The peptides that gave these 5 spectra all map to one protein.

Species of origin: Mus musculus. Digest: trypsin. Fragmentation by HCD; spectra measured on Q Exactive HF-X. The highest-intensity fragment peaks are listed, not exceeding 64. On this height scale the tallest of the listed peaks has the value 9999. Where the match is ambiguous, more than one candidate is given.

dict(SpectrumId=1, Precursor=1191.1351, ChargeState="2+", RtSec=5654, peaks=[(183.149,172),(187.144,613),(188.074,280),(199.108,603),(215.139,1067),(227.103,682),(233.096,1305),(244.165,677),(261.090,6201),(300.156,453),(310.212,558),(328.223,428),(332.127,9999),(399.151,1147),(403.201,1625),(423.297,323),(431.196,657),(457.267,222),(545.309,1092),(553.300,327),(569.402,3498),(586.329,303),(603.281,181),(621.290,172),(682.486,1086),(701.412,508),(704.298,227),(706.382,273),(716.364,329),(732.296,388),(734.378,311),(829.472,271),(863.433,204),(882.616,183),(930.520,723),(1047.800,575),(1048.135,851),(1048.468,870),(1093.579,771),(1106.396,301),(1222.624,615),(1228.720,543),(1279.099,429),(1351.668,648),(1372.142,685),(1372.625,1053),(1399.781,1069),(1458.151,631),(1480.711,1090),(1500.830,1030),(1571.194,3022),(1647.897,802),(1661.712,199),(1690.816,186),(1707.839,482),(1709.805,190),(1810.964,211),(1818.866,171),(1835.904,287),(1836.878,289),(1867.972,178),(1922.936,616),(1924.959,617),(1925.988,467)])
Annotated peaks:
y5	569.402
y6 +L	682.486
y8 +TV	882.616
y12	1228.720
y14 +GN	1399.781
y15 +T	1500.830
y16 +F	1647.897
y17 +Y	1810.964
y18 +G	1867.972
b2 +TL	215.139
b3 +L	328.223
b4 +E	457.267
b7 +GGY	734.378
b3-18	310.212
b6-18	553.300
b7-18	716.364
b8-18	863.433
a2	187.144
a7	706.382
int LEG	300.156
int VLPL	423.297
Match: TLLEGGYFTGNGDSSTVLPLVLK - 99%

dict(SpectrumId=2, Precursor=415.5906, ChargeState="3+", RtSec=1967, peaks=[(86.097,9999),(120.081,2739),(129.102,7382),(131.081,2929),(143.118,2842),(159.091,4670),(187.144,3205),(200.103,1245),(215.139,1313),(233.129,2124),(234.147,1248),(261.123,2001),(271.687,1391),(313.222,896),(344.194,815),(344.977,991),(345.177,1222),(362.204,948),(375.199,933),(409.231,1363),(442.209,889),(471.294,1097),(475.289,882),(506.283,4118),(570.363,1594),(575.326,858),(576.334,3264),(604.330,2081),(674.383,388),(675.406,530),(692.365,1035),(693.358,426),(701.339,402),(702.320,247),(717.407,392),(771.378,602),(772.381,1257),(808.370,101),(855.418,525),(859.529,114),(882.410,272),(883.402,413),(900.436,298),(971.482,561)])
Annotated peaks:
y2 +SK	234.147
y3 +Q	362.204
y4 +L	475.289
y5 +T	576.334
y6 +V	675.406
b2 +TL	215.139
b4 +KQ	471.294
b5 +V	570.363
y1-18	129.102
y3-18	344.194
y3-17	345.177
a2	187.144
immonium L/I	86.097
Match: TLKQVVTLQSK - 99%

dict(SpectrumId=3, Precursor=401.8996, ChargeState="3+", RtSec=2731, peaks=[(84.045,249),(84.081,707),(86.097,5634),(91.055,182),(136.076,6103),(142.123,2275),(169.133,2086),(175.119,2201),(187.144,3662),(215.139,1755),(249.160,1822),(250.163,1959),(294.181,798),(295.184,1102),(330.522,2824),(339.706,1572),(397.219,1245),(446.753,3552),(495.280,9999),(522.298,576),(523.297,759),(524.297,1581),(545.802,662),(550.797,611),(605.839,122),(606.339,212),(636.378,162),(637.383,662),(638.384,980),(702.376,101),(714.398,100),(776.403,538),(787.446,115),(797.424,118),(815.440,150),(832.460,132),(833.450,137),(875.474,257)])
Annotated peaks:
y1 +R	175.119
y4 +VFT	522.298
y5^2+ +R	339.706
y6^2+ +D	397.219
y7^2+ +V	446.753
y8^2+ +P	495.280
y8^3+	330.522
y9^2+ +T	545.802
b2 +LT	215.139
y6-17	776.403
y7-17	875.474
b3-18	294.181
a2	187.144
immonium L/I	86.097
Match: LTPVDRVFTR - 99%

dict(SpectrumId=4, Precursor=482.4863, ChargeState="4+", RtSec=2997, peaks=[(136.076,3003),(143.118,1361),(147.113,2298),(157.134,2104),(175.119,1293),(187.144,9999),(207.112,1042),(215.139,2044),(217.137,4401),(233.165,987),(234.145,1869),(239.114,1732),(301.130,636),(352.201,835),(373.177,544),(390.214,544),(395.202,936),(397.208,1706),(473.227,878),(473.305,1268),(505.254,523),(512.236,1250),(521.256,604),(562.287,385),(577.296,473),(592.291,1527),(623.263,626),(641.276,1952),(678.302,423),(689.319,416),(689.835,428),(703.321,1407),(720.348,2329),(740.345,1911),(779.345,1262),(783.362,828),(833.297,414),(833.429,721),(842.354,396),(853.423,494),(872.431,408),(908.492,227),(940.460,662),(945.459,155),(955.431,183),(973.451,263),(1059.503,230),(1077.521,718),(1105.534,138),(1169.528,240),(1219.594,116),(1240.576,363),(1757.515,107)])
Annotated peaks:
y1 +K	147.113
y2 +S	234.145
y3 +Y	397.208
y4 +D	512.236
y5 +E	641.276
y6 +V	740.345
y7 +L	853.423
y8 +S	940.460
y9 +H	1077.521
y10 +Y	1240.576
y11^2+ +H	689.319
y13^2+ +ST	783.362
b2 +TL	215.139
y5-18	623.263
y9-18	1059.503
a2	187.144
int TH	239.114
int HY	301.130
immonium Y	136.076
Match: TLFSTHYHSLVEDYSK - 99%

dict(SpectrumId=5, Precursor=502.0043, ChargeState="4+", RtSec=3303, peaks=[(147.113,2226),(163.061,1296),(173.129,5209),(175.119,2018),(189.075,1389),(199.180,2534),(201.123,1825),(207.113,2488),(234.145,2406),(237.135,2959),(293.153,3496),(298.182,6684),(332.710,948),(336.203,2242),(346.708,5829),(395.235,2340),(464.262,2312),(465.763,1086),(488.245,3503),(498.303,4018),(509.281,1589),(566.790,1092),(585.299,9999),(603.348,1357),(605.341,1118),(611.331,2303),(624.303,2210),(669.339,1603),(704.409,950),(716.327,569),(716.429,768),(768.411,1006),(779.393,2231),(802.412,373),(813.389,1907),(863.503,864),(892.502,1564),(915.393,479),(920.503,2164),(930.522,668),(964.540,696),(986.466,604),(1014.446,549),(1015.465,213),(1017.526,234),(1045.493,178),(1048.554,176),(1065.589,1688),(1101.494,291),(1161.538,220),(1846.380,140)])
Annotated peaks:
y1 +K	147.113
y2 +S	234.145
y8	930.522
y8^2+	465.763
y9^2+ +S	509.281
y10^2+ +D	566.790
y11^2+ +D	624.303
b2 +VH	237.135
b3 +V	336.203
b4 +Q	464.262
b5 +F	611.331
Match: VHVQFFDDSPTRGWVSK - 99%
Further peaks fit a co-eluting peptide: DIRLPPPMPPSER (3+), giving y1 175.119, y4 488.245, b4 498.303, y5 585.299, y7 813.389, b8 920.503

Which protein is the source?
DNA mismatch repair protein Msh6 (Msh6, P54276).

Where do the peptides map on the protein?
VHVQFFDDSPTRGWVSK (129-145), TLLEGGYFTGNGDSSTVLPLVLK (635-657), TLKQVVTLQSK (883-893), LTPVDRVFTR (1165-1174), TLFSTHYHSLVEDYSK (1241-1256).

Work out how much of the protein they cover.
Residues covered: 77; residues in the protein: 1358; coverage: 6%.